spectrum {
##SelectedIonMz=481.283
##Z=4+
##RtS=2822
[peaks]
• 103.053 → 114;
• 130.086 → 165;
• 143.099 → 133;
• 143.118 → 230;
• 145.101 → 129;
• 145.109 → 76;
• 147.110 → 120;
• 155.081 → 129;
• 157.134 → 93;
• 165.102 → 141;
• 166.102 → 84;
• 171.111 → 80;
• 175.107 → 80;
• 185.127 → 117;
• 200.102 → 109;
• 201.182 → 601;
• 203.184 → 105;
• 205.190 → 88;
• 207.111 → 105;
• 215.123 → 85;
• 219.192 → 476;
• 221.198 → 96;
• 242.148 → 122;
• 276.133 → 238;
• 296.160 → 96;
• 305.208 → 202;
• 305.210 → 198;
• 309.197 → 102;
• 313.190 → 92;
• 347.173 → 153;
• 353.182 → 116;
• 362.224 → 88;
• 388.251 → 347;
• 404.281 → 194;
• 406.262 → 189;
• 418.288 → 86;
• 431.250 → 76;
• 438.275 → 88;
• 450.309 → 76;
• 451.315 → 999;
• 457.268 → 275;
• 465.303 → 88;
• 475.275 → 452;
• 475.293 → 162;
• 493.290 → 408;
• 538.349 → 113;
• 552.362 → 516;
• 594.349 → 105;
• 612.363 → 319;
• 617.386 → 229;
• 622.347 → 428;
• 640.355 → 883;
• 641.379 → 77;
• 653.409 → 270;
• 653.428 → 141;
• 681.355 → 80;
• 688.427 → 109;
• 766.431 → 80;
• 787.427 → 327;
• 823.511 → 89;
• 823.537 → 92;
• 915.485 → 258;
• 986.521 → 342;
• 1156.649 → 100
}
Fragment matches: 451.315: y1 | 552.362: y2 | 653.409: y3 | 823.511: y5 | 406.262: b1 | 493.290: b2 | 640.355: b3 | 787.427: b4 | 915.485: b5 | 986.521: b6 | 475.275: b2-H2O | 622.347: b3-H2O | 465.303: a2 | 612.363: a3 | 641.379: precursor+++ | 143.118: int(LG-CO) | 157.134: int(AL-CO) | 171.111: int(LG) | 185.127: int(AL) | 200.102: int(QA) | 242.148: int(ALG) | 276.133: int(FQ) | 305.210: cleaved tag
Putative peptide: [+304.2054]-TSFFQALGITTK[+304.2054]
Match confidence: 99%
Chemical formula: C75[13C]14H144N20[15N]2O24; Intensity explained: 54%; Bonds covered: 10 of 11; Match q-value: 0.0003; Taxon: Mus musculus; Stretches of unproven order: G8-I9

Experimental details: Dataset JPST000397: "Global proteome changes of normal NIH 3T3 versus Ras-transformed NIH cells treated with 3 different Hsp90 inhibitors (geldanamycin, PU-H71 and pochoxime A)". Sample: Mus musculus. Sample details: material: cultured fibroblast cells; time: 24 h treatment; medium: DMEM with 10% fetal bovine serum; mixed in run: normal NIH-3T3 and Ras-transformed NIH-3T3 cells treated with vehicle (DMSO), geldanamycin, PU-H71 or pochoxime A. Proteolysis: trypsin. The instrument used was TripleTOF 5600.